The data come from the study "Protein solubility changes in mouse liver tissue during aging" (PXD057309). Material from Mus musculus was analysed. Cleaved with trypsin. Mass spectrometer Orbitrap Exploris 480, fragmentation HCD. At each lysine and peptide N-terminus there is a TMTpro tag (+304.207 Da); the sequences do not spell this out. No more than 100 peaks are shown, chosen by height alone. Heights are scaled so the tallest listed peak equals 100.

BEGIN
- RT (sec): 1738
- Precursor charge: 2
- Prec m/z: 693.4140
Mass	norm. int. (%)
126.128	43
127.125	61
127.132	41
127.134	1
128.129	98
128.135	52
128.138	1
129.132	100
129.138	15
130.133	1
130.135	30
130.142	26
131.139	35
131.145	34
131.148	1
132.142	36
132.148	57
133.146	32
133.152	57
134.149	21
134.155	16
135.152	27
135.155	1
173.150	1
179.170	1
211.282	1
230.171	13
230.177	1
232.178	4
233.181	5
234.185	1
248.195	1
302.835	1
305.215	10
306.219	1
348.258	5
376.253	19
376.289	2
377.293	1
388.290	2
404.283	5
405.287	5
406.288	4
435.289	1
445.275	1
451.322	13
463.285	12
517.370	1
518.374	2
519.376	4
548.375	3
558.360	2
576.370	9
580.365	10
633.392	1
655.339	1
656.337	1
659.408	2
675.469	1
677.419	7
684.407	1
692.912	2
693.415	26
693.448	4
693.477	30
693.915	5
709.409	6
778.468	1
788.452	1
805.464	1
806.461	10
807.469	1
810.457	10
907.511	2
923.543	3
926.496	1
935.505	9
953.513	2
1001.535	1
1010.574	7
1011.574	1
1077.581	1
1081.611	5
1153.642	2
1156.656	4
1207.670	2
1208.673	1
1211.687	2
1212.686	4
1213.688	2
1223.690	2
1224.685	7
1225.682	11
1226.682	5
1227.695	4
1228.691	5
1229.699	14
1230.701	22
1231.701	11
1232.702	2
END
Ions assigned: 126.128 is reporter ion, 127.125 is reporter ion, 127.132 is reporter ion, 127.134 is reporter ion, 128.129 is reporter ion, 128.135 is reporter ion, 128.138 is reporter ion, 129.132 is reporter ion, 129.138 is reporter ion, 130.133 is reporter ion, 130.135 is reporter ion, 130.142 is reporter ion, 131.139 is reporter ion, 131.145 is reporter ion, 131.148 is reporter ion, 132.142 is reporter ion, 132.148 is reporter ion, 133.146 is reporter ion, 133.152 is reporter ion, 134.149 is reporter ion, 134.155 is reporter ion, 135.152 is reporter ion, 135.155 is reporter ion, 305.215 is cleaved tag, 306.219 is cleaved tag M+1, 348.258 is a1, 376.253 is b1, 435.289 is a2, 445.275 is b2-H2O, 451.322 is y1, 463.285 is b2, 548.375 is a3, 558.360 is b3-H2O, 576.370 is b3, 580.365 is y2, 659.408 is b4-H2O, 677.419 is b4, 684.407 is prec-H2O++, 693.415 is prec++, 693.915 is prec++ M+1, 709.409 is y3, 778.468 is a5, 788.452 is b5-H2O, 806.461 is b5, 807.469 is b5 M+1, 810.457 is y4, 907.511 is a6, 923.543 is y5, 935.505 is b6, 1010.574 is y6, 1011.574 is y6 M+1
Possible sequences:
- ASLTEEK: 0.99
Modified residues: only the fixed ones
Formula: C48[13C]14H106N10[15N]4O20
Monoisotopic mass: 1384.8059 Da
Precursor mass error: +5.4 ppm
Matched intensity: 83%
Observed mass: 1384.813 Da
Residues the ladder does not order: none